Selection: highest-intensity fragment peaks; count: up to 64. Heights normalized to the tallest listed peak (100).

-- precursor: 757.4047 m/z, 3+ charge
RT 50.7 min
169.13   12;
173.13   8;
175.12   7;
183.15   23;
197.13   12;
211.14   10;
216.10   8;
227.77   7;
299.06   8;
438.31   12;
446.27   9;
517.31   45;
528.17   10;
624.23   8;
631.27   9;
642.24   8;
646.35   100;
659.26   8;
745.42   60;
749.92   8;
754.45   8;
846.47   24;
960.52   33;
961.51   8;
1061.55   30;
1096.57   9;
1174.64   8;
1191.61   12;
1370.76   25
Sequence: SGNDDGLIKPVITNTVEASALR - high
Modified residues: none | Molecular formula: C96H164N28O35 | Bonds covered: 12 of 21 | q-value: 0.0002 | Order not shown by the fragments: S1-L7, P10-V11, S19-L21
Peak annotations:
169.13   12 [internal-PV-CO];
173.13   8 [?];
175.12   7 [y1];
183.15   23 [?];
197.13   12 [internal-PV];
211.14   10 [?];
216.10   8 [internal-TN];
227.77   7 [?];
299.06   8 [?];
438.31   12 [internal-IKPV];
446.27   9 [y4];
517.31   45 [y5];
528.17   10 [b6-H2O];
624.23   8 [?];
631.27   9 [a7];
642.24   8 [b7-NH3];
646.35   100 [y6];
659.26   8 [b7];
745.42   60 [y7];
749.92   8 [y14(2+)];
754.45   8 [?];
846.47   24 [y8];
960.52   33 [y9];
961.51   8 [?];
1061.55   30 [y10];
1096.57   9 [b11];
1174.64   8 [y11];
1191.61   12 [?];
1370.76   25 [y13]

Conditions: Sample from Saccharomyces cerevisiae. Digestion of the proteins employed trypsin. MS instrument: Q Exactive | fragmentation: HCD.